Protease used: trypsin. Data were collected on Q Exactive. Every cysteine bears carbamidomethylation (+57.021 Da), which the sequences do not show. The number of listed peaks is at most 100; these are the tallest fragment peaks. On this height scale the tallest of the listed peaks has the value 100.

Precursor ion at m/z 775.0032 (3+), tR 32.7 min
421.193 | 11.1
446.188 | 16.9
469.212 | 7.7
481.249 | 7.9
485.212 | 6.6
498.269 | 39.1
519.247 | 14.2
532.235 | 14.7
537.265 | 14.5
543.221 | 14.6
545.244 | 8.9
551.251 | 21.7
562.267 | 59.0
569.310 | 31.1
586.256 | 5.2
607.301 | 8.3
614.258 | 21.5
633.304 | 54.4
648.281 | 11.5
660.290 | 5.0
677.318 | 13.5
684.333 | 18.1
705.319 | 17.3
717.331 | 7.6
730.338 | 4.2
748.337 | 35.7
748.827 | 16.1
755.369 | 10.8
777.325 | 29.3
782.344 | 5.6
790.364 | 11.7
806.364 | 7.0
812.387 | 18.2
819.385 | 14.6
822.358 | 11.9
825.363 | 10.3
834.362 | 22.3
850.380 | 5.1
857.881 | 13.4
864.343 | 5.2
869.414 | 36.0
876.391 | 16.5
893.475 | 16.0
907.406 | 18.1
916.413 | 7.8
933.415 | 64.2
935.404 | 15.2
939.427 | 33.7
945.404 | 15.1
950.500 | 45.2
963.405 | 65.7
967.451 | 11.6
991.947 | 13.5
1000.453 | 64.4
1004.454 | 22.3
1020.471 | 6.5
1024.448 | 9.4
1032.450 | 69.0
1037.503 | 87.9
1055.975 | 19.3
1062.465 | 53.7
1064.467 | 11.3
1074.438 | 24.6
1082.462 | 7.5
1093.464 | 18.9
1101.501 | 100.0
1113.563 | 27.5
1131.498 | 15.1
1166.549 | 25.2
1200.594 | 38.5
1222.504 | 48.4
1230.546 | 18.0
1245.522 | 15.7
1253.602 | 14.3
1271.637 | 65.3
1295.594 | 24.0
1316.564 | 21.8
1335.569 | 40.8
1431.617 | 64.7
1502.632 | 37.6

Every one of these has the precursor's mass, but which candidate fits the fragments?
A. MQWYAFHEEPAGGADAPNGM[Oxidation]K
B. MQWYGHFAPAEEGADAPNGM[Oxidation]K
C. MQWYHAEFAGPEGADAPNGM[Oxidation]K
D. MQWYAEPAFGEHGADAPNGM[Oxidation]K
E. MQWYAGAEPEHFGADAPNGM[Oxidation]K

The answer is A, MQWYAFHEEPAGGADAPNGM[Oxidation]K. Count the b and y ions that match: 18 for A, 8 for B, 10 for C, 9 for D and 9 for E.

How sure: 99%
Fragment assignments: y5 (562.27), y6 (633.30), y7 (748.34), y9 (876.39), y10 (933.42), y11 (1004.45), y12 (1101.50), y12^2 (551.25), y13 (1230.55), y15^2 (748.83), y16^2 (822.36), y17^2 (857.88), y18^2 (939.43), y19^2 (1032.45), b3 (446.19), b8 (1093.46), b9 (1222.50), b10^2 (660.29), y5-64 (498.27), y5-17 (545.24), y6-64 (569.31), y7-64 (684.33), y8-64 (755.37), y9-64 (812.39), y10-64 (869.41), y12-64 (1037.50), y13-64 (1166.55), y14-64 (1295.59), y16-64^2 (790.36), y19-64^2 (1000.45), int AFHE (485.21), int FHEE (543.22)